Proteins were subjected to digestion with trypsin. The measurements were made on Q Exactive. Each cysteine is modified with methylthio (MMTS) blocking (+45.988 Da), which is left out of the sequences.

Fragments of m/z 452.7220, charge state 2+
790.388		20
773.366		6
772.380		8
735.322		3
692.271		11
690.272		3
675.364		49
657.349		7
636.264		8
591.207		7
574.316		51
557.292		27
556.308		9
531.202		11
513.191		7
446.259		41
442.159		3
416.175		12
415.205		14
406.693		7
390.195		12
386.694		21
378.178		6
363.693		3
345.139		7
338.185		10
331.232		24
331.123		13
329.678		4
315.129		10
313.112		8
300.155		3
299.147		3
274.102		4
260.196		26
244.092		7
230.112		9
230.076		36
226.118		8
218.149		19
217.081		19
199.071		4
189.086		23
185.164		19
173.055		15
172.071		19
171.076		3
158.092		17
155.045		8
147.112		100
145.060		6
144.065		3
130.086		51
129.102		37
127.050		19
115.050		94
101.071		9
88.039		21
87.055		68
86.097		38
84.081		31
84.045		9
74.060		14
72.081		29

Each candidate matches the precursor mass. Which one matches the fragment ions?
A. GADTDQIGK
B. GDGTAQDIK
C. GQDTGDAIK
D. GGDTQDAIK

Answer D: GGDTQDAIK. A count of matched b and y ions gives 3 for A, 8 for B, 4 for C and 11 for D.

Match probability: 0.99
Fragment assignments:
ion	m/z
y1	147.112
y2	260.196
y3	331.232
y4	446.259
y5	574.316
y6	675.364
y6²⁺	338.185
y7	790.388
b2	115.050
b3	230.076
b4	331.123
y1-H2O	129.102
y1-NH3	130.086
y5-H2O	556.308
y5-NH3	557.292
y6-H2O	657.349
y7-H2O	772.380
y7-NH3	773.366
y7-H2O²⁺	386.694
y8-H2O²⁺	415.205
b4-H2O	313.112
b5-NH3	442.159
a2	87.055
internal-GD-CO	145.060
internal-GD	173.055
internal-DT-CO	189.086
internal-DT-H2O	199.071
internal-DT	217.081
internal-TQ	230.112
internal-QD	244.092
internal-GDT	274.102
internal-DAI	300.155
internal-QDA	315.129
internal-DTQ	345.139
internal-TQDA	416.175
immonium T	74.060
immonium Q-NH3	84.045
immonium K-NH3	84.081
immonium L/I	86.097
immonium D	88.039
immonium Q	101.071